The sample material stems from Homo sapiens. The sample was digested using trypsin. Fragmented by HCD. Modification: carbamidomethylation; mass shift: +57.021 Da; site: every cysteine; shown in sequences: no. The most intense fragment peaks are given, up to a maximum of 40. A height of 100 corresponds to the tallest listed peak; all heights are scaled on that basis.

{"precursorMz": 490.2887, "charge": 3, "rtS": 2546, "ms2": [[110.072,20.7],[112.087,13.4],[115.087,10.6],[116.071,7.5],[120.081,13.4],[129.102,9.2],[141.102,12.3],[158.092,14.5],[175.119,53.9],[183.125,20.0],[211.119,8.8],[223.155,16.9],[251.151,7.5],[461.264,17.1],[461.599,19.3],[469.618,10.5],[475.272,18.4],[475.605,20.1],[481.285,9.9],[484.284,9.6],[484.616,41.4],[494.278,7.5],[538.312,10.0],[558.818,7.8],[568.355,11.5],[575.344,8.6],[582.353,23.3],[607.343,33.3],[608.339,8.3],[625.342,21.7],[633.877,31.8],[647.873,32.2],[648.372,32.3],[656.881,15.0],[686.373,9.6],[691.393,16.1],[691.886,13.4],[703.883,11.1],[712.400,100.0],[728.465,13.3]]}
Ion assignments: [(112.09, "imm R-NH3"), (120.08, "b2-NH3^2"), (158.09, "y1-NH3"), (175.12, "y1"), (481.29, "b5"), (484.28, "precursor-H2O^3"), (484.62, "precursor-NH3^3"), (538.31, "b6"), (558.82, "y11^2"), (582.35, "b12^2"), (607.34, "y12^2"), (625.34, "b7"), (647.87, "b13^2"), (648.37, "b13^2 13C")]
Putative peptide: R[+28.0313]APAGGSLGR[+28.0313]ALMR, 70% or other, 30%
Precursor neutral mass: 1467.844 Da